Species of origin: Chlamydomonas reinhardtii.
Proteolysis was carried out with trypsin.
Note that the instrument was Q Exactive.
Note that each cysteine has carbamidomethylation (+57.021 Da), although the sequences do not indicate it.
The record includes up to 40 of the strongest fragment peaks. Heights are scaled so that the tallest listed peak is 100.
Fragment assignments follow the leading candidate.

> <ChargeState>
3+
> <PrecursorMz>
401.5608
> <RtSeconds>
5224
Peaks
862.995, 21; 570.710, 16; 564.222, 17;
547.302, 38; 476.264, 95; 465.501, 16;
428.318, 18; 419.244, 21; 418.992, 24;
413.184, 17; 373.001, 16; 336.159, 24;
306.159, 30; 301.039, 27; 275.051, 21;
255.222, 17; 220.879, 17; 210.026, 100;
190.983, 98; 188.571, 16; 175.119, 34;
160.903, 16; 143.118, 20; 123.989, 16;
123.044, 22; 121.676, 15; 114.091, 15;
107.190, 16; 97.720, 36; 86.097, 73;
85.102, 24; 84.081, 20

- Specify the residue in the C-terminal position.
  Arginine, written R.

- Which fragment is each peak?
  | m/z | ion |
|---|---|
| 175.119 | y1 +R |
| 306.159 | y2 +M |
| 419.244 | y3 +L |
| 476.264 | y4 +G |
| 547.302 | y5 +A |
| 84.081 | Imm-K-NH3 |
| 86.097 | Imm-L/I |

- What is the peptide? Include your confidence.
  KREELAGLMR
Estimated confidence: high, 99%
Also possible: nothing close

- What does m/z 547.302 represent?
  m/z 547.302 corresponds to y5, i.e. the last 5 residues (AGLMR), charge 1+.